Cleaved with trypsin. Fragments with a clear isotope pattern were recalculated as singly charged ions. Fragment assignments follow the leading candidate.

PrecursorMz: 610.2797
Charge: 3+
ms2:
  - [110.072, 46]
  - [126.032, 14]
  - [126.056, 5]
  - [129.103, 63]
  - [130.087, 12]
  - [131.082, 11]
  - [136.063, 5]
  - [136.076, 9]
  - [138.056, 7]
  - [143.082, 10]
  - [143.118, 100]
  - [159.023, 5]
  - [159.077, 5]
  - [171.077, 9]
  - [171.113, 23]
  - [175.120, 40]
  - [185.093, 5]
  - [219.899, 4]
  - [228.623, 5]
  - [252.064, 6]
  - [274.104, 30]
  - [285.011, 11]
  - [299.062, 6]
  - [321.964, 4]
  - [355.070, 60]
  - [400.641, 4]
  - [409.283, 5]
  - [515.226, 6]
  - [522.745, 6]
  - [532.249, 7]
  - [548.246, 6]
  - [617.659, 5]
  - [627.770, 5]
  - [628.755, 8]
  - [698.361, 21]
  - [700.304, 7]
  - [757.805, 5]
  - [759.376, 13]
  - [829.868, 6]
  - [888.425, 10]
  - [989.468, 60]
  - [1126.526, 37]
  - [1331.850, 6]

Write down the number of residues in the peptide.
It contains 16 residues.

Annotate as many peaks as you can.
y1 (175.120), y4 (532.249), y6 (759.376), y7 (888.425), y8 (989.468), y9 (1126.526), y14 2+ (829.868), b2 (171.113), y4-NH3 (515.226), a2 (143.118), int. SA-CO (131.082), int. SA (159.077), int. SAD (274.104), imm. H (110.072)

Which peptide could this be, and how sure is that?
AVSADMQHTENIQNDR
Estimated probability: 99%

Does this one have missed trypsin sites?
The peptide contains none.

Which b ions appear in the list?
b2.

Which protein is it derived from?
FERM domain-containing protein (A0A913X903), residues 479 to 494.